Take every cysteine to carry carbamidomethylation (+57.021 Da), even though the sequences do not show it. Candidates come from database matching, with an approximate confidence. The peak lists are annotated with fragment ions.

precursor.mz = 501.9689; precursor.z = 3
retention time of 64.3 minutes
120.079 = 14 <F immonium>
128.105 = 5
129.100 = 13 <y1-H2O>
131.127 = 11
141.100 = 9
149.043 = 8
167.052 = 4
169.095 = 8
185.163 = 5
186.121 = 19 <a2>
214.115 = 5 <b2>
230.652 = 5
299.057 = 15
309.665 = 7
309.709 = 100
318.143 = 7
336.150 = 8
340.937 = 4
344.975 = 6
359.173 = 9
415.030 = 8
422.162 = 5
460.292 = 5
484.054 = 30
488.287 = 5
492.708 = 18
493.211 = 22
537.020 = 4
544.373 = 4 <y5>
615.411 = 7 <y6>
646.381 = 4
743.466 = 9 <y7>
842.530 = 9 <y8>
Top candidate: NVSTFLVQAGLVKK
Probability: 0.90
Mods: none
Formula: C69H118N18O19
Calculated mass: 1502.8821 Da
Precursor error: +1.9 ppm
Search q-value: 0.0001
Order not fixed by the main ion series: N1-V2, S3-L6, G10-K14

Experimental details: Sample from Arabidopsis thaliana. Cleaved with trypsin. Instrument: Orbitrap Exploris 480, HCD.